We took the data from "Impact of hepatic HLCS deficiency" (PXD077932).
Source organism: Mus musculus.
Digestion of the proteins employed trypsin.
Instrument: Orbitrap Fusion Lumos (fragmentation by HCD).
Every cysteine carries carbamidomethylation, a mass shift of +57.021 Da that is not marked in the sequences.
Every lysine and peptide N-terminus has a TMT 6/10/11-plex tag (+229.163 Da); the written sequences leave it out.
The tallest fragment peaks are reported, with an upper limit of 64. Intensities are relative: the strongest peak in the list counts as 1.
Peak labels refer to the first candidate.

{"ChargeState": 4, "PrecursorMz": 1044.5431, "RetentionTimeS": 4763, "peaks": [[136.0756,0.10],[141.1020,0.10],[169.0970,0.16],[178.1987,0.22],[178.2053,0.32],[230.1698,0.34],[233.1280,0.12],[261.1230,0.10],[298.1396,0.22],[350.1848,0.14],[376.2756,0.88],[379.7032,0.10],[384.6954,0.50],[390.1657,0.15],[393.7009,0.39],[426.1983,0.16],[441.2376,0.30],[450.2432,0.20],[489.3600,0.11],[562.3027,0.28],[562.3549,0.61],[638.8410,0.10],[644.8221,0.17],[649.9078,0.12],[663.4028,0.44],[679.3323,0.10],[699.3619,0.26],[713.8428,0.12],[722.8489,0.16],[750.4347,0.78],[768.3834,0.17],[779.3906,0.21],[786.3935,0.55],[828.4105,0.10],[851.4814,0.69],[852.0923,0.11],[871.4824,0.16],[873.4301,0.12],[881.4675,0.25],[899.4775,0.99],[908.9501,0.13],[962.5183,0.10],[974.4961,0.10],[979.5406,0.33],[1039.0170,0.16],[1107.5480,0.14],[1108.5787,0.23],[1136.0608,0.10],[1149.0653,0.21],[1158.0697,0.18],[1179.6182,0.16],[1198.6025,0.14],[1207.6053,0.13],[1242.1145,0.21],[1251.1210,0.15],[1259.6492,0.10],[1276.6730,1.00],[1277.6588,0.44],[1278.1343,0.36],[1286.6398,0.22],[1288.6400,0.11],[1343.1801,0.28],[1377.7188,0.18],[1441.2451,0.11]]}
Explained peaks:
y1+ +K 376.2756
y2+ +W 562.3549
y3+ +T 663.4028
y4+ +S 750.4347
y5+ +T 851.4814
y6+ +Q 979.5406
y7+ +E 1108.5787
y8+ +A 1179.6182
y9+ +P 1276.6730
y9++ 638.8410
y10+ +T 1377.7188
b4+ 562.3027
b5+ +H 699.3619
b5++ 350.1848
b6+ +S 786.3935
b6++ 393.7009
b7+ +L 899.4775
b7++ 450.2432
b10+ +PYE 1288.6400
b10++ 644.8221
b17++ 974.4961
b18++ +E 1039.0170
b19++ +H 1107.5480
b20++ +T 1158.0697
b21++ +V 1207.6053
b22++ +S 1251.1210
b23++ +A 1286.6398
b24++ +L 1343.1801
y6-NH3+ 962.5183
y9-NH3+ 1259.6492
b6-H2O+ 768.3834
b6-H2O++ 384.6954
b7-H2O++ 441.2376
b11-H2O++ 679.3323
b12-H2O++ 722.8489
b13-H2O++ 779.3906
b15-H2O++ 873.4301
b16-H2O++ 908.9501
b20-H2O++ 1149.0653
b21-H2O++ 1198.6025
b22-H2O++ 1242.1145
b26-H2O++ 1441.2451
a7+ 871.4824
internal-PA-CO 141.1020
internal-PA 169.0970
internal-PY-CO 233.1280
internal-PY 261.1230
internal-PAE 298.1396
internal-PYE 390.1657
internal-PAEQ 426.1983
Imm-Y 136.0756
tag ion 230.1698
Suggested sequence: GSTSHSLPYESSISTALEHTVSALLTPAEQTSTWK (99%)
Mods: only the fixed ones; Calculated monoisotopic mass: 4174.1476 Da; Mass error: -1.0 ppm; Matched intensity: 86%; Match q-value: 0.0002; Protein's organism: Mus musculus